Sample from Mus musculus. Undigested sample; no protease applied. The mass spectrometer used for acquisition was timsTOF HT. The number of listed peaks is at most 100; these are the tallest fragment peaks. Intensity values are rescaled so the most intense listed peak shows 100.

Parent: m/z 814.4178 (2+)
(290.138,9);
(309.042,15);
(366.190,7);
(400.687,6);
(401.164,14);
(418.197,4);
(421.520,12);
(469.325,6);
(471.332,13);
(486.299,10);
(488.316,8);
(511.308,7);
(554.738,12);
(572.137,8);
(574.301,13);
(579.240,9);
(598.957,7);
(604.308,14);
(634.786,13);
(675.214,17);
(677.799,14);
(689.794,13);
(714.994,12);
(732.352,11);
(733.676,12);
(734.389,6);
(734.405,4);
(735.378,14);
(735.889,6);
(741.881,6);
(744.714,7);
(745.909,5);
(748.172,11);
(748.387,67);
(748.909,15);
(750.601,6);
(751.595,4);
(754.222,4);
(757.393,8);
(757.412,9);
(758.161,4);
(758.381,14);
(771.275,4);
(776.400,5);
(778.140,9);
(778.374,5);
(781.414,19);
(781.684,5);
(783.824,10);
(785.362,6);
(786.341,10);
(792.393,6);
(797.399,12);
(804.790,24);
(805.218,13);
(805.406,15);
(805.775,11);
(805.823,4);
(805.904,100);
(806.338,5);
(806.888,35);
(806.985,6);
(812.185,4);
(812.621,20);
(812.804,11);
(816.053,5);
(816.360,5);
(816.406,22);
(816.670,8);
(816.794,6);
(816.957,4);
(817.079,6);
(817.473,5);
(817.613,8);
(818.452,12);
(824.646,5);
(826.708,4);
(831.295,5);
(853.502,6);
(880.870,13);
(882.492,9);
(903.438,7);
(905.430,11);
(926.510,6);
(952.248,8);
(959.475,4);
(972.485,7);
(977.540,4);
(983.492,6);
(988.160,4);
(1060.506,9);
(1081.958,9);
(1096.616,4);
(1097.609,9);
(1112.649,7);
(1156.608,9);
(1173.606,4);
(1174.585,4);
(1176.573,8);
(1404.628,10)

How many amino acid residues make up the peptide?
Length: 14 residues.

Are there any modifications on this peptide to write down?
Yes. Mods: acetylation on the N-terminus.

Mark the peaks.
b3 (401.164) | b13(2+) (748.387) | parent-18(2+) (805.406) | parent-17(2+) (805.904) | y8 (882.492) | b8 (959.475) | b9 (1060.506) | y10 (1096.616) | b10 (1173.606)

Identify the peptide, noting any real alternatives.
(+42.01)-TEQMTLRGTLKGHN
Reliability: 98%